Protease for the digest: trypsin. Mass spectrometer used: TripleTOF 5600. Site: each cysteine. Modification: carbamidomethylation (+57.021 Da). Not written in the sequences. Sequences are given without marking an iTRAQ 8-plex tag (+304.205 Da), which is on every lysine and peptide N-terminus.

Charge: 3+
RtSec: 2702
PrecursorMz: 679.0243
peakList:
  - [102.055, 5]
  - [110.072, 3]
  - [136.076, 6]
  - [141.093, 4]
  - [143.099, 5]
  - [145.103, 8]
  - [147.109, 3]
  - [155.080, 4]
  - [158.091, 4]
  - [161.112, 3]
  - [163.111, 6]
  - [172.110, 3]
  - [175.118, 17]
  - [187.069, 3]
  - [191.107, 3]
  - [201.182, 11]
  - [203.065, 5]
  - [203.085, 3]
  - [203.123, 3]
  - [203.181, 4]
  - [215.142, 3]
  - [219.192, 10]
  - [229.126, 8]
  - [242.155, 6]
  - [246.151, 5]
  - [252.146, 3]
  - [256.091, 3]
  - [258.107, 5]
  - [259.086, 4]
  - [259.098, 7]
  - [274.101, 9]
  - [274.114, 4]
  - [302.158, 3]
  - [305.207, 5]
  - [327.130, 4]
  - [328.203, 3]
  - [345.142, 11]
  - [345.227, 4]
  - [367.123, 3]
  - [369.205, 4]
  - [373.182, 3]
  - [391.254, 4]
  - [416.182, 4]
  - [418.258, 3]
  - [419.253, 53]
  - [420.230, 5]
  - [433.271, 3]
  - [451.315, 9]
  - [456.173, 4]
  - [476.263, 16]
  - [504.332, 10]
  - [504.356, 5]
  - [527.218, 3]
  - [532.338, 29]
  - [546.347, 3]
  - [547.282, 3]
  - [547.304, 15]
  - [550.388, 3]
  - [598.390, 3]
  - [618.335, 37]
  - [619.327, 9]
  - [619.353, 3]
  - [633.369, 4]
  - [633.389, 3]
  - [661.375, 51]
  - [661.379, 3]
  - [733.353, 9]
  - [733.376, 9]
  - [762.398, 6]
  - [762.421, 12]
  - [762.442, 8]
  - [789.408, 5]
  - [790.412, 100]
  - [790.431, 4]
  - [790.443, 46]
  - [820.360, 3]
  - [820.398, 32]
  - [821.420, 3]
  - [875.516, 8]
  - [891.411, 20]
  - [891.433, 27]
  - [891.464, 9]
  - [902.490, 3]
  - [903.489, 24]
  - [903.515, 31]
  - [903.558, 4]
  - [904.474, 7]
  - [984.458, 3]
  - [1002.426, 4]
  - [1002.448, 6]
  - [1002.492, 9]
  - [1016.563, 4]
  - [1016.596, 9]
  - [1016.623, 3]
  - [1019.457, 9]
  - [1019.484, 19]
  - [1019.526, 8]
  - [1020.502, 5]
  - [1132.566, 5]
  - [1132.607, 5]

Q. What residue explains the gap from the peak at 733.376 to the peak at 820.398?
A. The step is 87.022; serine (S) has residue mass 87.032 and matches it.

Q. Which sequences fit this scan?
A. {"NLEEIIQASDAAMVAR": "very strong"}

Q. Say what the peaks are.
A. b1 (419.25), y6 (618.34), y8 (820.40), b5 (903.52), b2 (532.34), y9 (891.43), y10 (1019.48), y1 (175.12), y4 (476.26), y5 (547.30), internal ASDA (345.14), internal ASD (274.10), y7 (733.38), b6 (1016.60), y2-NH3 (229.13), a5 (875.52), y10-NH3 (1002.45), internal DAA (258.11), y2 (246.15), y11 (1132.57), imm(E) (102.06), y1-NH3 (158.09), y3 (345.23), a1 (391.25), b4 (790.43), y3-NH3 (328.20), internal ASD-H2O (256.09), a3 (633.39), b3 (661.38)